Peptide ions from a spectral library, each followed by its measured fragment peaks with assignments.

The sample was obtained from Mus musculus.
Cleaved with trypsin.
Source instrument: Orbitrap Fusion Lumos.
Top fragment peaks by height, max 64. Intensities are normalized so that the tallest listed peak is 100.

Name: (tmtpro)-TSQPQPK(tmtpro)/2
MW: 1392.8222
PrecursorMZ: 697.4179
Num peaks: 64
110.0710 3
115.0864 2
173.1494 2
175.1187 6
175.1561 2
176.1594 2
198.1234 2 internal-QP-28
216.0978 2 internal-SQ
226.1183 7 internal-QP
230.1699 22
232.1766 5
248.1935 2
303.1983 2
304.2110 6
305.2142 21 whole tag
319.2093 4
321.2091 3
362.2357 4
371.2129 2
376.2298 2
378.2670 4 a1
388.2400 3
388.2879 6
389.2375 3
390.2465 3
392.2510 3
393.2530 9
406.2618 18 b1
451.3198 11 y1
465.2988 4 a2
475.2830 5 b2-18
493.2939 16 b2
510.3205 10
530.3624 1 y2-18
547.3697 2
548.3724 100 y2
564.3314 2
575.3462 2
593.3574 15 a3
603.3419 8 b3-18
613.3491 3
616.3594 4
618.3644 6
621.3523 36 b3
658.4206 3 y3-18
659.4044 5 y3-17
676.4305 2 y3
680.4047 3
718.4072 2 b4
735.4319 5
738.4468 7
773.4831 31 y4
801.4427 2
818.4680 9 a5
829.4360 2 b5-17
846.4628 22 b5
883.5303 2
884.5150 3 y5-17
988.5753 2 y6
1089.6205 2
1164.6621 2
1219.6813 5
1233.6920 7
1237.7051 27
Confidence: 99%

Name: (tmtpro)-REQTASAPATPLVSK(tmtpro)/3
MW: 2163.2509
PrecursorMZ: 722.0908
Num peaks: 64
110.0711 6
141.1019 16 internal-AP-28
169.0969 15 internal-AP
171.1125 7
175.1186 6
183.1488 42 internal-PL-28
211.1438 39 internal-PL
230.1699 26
232.1766 6
270.1444 8 internal-PAT
305.2140 24 whole tag
310.2122 5 internal-PLV
312.1913 7 internal-TPL
323.2249 5
387.7244 5
388.2876 7
408.2574 5
424.2821 5 y5^2
431.7567 9
444.2882 6
445.7542 9 b5^2
451.3197 35 y1
452.8983 5
471.7525 7
475.2720 9
480.2642 9 b6-18^2
510.7908 20
515.7817 6 b7-18^2
538.3515 100 y2
567.3470 8
594.8364 7
608.8337 29 b9^2
637.3438 11
637.4198 74 y3
666.4822 5
707.8871 6 b11^2
750.5035 23 y4
760.4921 5
819.4625 5 b4
847.5554 56 y5
862.5015 5
873.4731 11 b5-17
942.4946 5
949.5366 12 a6
960.5017 6 b6-17
977.5323 43 b6
1013.5300 9
1020.5739 69 a7
1020.7980 5
1031.5426 24 b7-17
1048.5695 93 b7
1061.5403 5
1145.6227 30 b8
1188.6649 42 a9
1216.6580 6 b9
1245.6891 6
1273.6837 12
1289.7117 62 a10
1299.6956 42 b10-18
1317.7050 29 b10
1499.8469 7
1825.9869 18
1838.7728 5
1857.0284 5
Confidence: 99%

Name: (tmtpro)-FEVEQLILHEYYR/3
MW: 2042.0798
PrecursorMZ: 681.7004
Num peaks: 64
110.0710 13 immonium H
120.0805 69 immonium F
136.0754 7 immonium Y
159.0914 5
175.1187 12 y1
183.1125 4
186.0869 6
230.1699 10
234.1233 11
240.0976 4
241.0815 10
243.1084 11
245.0917 4
249.1230 8
251.1499 5
259.0921 11
262.1183 6
267.1084 5
277.1179 16
305.2141 14 whole tag
308.7209 8
323.2246 6
337.2318 18
345.1556 4
372.7503 7
376.2876 12
380.1925 5 internal-LHE
391.1608 4
404.2825 42
406.1603 4
418.2981 7
429.7718 4
451.3197 23
452.2827 12 b1
501.2451 12 y3
517.3666 73
519.3456 5
564.4033 5
581.3251 40 b2
588.4398 6
616.4348 74
630.2877 18 y4
652.3991 4 a3
673.4562 76
706.3686 6
716.4988 7
744.4933 56
750.3201 4 y5-17
767.3464 46 y5
809.4358 39 b4
826.4625 5
830.5411 9
858.5358 100
880.4301 41 y6
937.4941 32 b5
993.5136 26 y7
1004.6016 28
1050.5781 11 b6
1106.5978 11 y8
1134.6450 5
1234.6603 7 y9
1361.7839 7
1363.6971 5 y10
1886.1014 4
Confidence: 99%

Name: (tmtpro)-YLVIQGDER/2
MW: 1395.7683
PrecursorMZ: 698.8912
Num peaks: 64
110.0710 35
120.0805 14
136.0754 17 immonium Y
158.0921 6 y1-17
159.0913 4
173.1282 4
173.1493 4
175.1186 29 y1
199.1077 3
212.1027 5
230.1699 35
232.1764 5
244.0923 4
248.1935 4
286.1503 4 y2-18
287.1348 4 y2-17
289.6847 6
304.1612 44 y2
305.2140 29 whole tag
309.1191 6
321.2108 9
323.2246 21
325.2029 3
348.2562 4
361.1975 8
362.2357 5
376.2512 9
388.2876 14
391.1605 3
404.2820 5
406.2616 8
418.2984 7
425.2249 3
433.2728 4
440.2828 7 a1
451.3197 47
468.2772 11 b1
477.2986 6
522.3561 9
532.3411 7
538.3513 5
548.3716 9
576.3665 11
579.3794 3
580.3615 4
581.3616 12 b2
585.3693 8
598.3882 5
633.3888 5
670.4226 5
680.4293 12 b3
705.4094 24
721.3840 7
765.4576 3
791.4742 3
793.5142 3 b4
843.4727 10
929.5043 6 y8
964.4729 4
1221.6342 4
1223.6290 7
1240.6525 100
1267.7987 14
1296.6888 6
Confidence: 99%